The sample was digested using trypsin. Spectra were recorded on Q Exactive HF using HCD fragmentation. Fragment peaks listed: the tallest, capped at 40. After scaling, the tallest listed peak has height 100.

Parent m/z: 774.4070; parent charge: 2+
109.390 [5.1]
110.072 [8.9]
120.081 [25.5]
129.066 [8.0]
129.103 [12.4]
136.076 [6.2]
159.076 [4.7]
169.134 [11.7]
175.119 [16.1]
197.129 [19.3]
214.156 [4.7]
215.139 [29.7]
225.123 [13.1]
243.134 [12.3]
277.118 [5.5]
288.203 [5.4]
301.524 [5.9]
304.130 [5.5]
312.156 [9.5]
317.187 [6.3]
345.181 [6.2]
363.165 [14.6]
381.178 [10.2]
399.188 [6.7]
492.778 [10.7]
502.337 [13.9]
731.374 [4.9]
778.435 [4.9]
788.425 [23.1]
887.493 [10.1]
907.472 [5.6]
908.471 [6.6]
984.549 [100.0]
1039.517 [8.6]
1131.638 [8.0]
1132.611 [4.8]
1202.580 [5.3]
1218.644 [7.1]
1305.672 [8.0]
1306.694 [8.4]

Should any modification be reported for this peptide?
Nope.

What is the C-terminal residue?
It is arginine (R).

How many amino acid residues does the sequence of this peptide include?
It has 14 residues.

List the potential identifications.
1) EISSFPVGNDITLR (high)

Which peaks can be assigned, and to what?
immonium F (120.081); int. PV-28 (169.134); y1 (175.119); int. PV (197.129); a2 (215.139); b2-18 (225.123); b2 (243.134); y2 (288.203); b3-18 (312.156); b4-18 (399.188); y9^2 (492.778); y4 (502.337); y7 (788.425); y8 (887.493); y9 (984.549); y11 (1218.644); y12 (1305.672)

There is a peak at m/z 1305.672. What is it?
The annotation at m/z 1305.672 is y12, which stands for the last 12 residues (SSFPVGNDITLR), charge 1+.